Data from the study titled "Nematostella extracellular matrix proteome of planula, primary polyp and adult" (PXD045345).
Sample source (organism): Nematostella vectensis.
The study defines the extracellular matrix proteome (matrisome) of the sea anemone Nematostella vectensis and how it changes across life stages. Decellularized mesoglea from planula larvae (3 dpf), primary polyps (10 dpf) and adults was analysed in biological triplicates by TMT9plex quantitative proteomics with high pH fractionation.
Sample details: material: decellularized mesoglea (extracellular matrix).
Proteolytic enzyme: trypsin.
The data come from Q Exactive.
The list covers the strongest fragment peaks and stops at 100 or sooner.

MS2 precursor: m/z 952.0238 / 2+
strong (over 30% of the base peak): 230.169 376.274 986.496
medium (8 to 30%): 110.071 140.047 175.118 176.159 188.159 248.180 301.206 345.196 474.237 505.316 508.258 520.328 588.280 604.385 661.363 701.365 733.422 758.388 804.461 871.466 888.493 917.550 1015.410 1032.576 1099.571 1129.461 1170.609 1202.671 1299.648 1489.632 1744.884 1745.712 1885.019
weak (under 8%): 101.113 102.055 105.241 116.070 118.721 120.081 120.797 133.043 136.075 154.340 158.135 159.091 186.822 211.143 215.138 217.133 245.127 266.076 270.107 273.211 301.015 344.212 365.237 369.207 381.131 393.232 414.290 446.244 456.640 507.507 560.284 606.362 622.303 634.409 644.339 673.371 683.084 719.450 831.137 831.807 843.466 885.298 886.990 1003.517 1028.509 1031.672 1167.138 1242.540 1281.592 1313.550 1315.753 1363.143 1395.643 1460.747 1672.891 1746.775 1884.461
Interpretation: (tmt)-N(deam)ENLGIDLAEVEK(tmt) (firm)
Modifications: a TMT 6/10/11-plex tag on the N-terminus, deamidation on N1 and a TMT 6/10/11-plex tag on K13
Calculated mass: 1902.0352 Da
Error: -1.1 ppm
Backbone bonds with an ion: 12 of 12
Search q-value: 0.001
Protein match: Spectrin beta chain (NEMVEDRAFT_v1g165235, A7S1C0)
Position in protein: 2022-2034
Protein's organism: Nematostella vectensis
Stretches of unproven order: none
Labelled peaks:
imm E: 102.06
whole tag: 230.17
b(1): 345.20
y(1): 376.27
a(2): 446.24
b(2): 474.24
y(2): 505.32
a(3): 560.28
b(3): 588.28
y(3): 604.39
a(4): 673.37
b(4): 701.37
y(4): 733.42
b(5): 758.39
y(5): 804.46
b(6): 871.47
y(6): 917.55
b(7): 986.50
y(7): 1032.58
b(8): 1099.57
b(9): 1170.61
y(9): 1202.67
b(10): 1299.65
y(10): 1315.75